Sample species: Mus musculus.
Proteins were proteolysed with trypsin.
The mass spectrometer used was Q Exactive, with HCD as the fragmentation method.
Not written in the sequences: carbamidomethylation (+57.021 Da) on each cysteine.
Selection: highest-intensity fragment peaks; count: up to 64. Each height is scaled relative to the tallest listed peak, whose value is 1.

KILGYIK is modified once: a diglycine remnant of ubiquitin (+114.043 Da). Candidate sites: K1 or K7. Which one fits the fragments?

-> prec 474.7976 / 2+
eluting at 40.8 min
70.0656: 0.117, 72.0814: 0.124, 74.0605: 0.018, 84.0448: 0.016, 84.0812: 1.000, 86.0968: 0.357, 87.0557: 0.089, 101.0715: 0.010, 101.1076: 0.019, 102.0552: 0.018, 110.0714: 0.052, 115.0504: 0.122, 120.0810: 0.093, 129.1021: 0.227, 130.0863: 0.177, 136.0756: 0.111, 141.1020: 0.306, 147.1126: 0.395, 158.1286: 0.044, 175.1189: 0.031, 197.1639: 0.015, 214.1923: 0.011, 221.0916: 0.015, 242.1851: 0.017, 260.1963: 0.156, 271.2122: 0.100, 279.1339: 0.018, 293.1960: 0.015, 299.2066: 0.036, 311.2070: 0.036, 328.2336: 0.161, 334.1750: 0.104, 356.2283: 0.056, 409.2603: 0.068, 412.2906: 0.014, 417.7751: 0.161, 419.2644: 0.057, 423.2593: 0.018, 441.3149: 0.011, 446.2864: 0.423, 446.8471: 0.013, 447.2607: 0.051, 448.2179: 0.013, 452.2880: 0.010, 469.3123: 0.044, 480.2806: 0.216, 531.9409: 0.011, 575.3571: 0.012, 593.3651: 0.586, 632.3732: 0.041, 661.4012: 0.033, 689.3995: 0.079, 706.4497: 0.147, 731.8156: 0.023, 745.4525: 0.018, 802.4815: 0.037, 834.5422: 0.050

There is a fit between y1 at 147.1126, y4 at 480.2806 and y5 at 593.3651 and K1, and none between y1 at 147.1126, y4 at 480.2806 and y5 at 593.3651 and K7. The location is K1: K[+114.0429]ILGYIK.

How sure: highly likely, 90%
Competing matches: K[+114.0429]LLGYLK: less likely, 10%
Ion assignments for the leading candidate:
| m/z | ion |
|---|---|
| 84.0812 | K-NH3 immonium |
| 593.3651 | y5 |
| 147.1126 | y1 |
| 86.0968 | L/I immonium |
| 129.1021 | y1-H2O |
| 480.2806 | y4 |
| 130.0863 | y1-NH3 |
| 328.2336 | a2 |
| 260.1963 | y2 |
| 706.4497 | y6 |
| 136.0756 | Y immonium |
| 334.1750 | internal LGY |
| 689.3995 | b5 |
| 356.2283 | b2 |
| 447.2607 | internal ILGY |
| 469.3123 | b3 |
| 802.4815 | b6 |
| 661.4012 | a5 |
| 101.1076 | K immonium |
| 423.2593 | y3 |
| 242.1851 | y2-H2O |
| 221.0916 | internal GY |
| 441.3149 | a3 |
| 452.2880 | b3-NH3 |